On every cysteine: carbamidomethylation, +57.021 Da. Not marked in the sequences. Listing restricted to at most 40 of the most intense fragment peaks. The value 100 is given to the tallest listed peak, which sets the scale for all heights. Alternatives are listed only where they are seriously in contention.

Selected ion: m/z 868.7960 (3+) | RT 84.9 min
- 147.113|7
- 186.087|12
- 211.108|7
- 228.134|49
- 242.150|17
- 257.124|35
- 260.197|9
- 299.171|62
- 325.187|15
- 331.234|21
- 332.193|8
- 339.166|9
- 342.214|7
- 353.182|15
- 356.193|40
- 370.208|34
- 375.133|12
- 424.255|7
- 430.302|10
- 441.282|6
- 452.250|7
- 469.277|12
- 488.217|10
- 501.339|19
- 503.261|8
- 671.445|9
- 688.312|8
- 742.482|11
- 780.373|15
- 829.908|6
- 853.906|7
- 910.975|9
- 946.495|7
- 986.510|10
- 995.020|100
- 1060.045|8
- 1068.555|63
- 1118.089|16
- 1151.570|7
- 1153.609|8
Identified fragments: 147.11 (y1 +K), 260.20 (y2 +L), 331.23 (y3 +A), 430.30 (y4 +V), 501.34 (y5 +A), 671.45 (y7 +GI), 742.48 (y8 +A), 910.98 (y18^2+), 946.50 (y19^2+ +A), 995.02 (y20^2+ +P), 1068.56 (y21^2+ +F), 1118.09 (y22^2+ +V), 1153.61 (y23^2+ +A), 228.13 (b2 +IN), 299.17 (b3 +A), 370.21 (b4 +A), 469.28 (b5 +V), 986.51 (y20-NH3^2+), 1060.05 (y21-NH3^2+), 211.11 (b2-NH3), 353.18 (b4-NH3), 452.25 (b5-NH3), 342.21 (a4), 441.28 (a5), 186.09 (internal NA), 242.15 (internal AAV), 257.12 (internal NAA), 356.19 (internal NAAV)
Candidate: INAAVFPACQGGPHNNTIAGIAVALK, probability 99%
PTMs: only the fixed ones
Elemental formula: C115H186N34O33S
Calculated mass: 2603.3642 Da
Precursor mass error: +0.7 ppm
Matched intensity: 85%
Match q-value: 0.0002
Neutral mass: 2603.366 Da

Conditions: The sample is from Phaffia rhodozyma. Sample details: strain: CBS 6938; genotype: wild type; material: cells; time: 12 h culture; extract: K-ε-GG ubiquitin remnant peptide enrichment. The digesting enzyme was trypsin. Acquired on Q Exactive HF-X with HCD.